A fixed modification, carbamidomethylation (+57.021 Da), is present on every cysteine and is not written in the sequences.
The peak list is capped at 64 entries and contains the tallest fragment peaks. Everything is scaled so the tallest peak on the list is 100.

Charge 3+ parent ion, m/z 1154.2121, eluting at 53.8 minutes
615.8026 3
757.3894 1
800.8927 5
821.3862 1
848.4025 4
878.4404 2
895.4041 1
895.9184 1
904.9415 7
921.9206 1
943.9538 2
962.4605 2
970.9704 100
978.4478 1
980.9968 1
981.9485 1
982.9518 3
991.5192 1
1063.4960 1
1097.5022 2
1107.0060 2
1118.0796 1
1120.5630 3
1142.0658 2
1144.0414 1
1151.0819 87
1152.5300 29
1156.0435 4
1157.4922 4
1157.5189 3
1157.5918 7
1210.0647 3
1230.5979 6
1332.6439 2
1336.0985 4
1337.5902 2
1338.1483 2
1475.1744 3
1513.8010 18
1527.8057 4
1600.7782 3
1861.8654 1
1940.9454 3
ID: NQDASQLDMGTVNTVNTAPSSVPQVDEASLESR
Est. probability: 60%
Precursor neutral mass: 3459.614 Da
Peak assignments: {"y11++": 615.8026, "y15++": 800.8927, "y18++": 943.9538, "y22-NH3++": 1142.0658, "y11": 1230.5979, "y15": 1600.7782}

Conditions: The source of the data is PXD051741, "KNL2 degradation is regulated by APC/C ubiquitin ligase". Material from Arabidopsis thaliana was analysed. The digesting enzyme was trypsin. Analysis was carried out on maXis.